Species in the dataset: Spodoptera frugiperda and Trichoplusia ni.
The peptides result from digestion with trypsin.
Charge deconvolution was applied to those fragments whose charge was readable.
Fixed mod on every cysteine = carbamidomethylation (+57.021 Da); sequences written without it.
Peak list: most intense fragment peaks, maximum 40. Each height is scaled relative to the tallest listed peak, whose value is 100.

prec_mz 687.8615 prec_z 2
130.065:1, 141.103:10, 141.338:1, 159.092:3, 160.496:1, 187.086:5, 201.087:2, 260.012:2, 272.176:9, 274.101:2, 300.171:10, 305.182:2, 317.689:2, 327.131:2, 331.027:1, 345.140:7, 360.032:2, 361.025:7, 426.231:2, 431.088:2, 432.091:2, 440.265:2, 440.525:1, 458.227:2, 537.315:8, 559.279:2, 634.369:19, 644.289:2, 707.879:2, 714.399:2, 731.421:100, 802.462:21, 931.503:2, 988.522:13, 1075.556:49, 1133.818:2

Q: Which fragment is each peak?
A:
- 440.265: y4
- 537.315: y5 +P
- 634.369: y6 +P
- 317.689: y6(2+)
- 731.421: y7 +P
- 802.462: y8 +A
- 931.503: y9 +E
- 988.522: y10 +G
- 1075.556: y11 +S
- 300.171: b2 +LW
- 714.399: y7-17
- 272.176: a2
- 201.087: int(EA)
- 345.140: int(SGEA)
- 159.092: W immonium

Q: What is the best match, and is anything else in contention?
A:
1. LWSGEAPPPPPAR (0.99)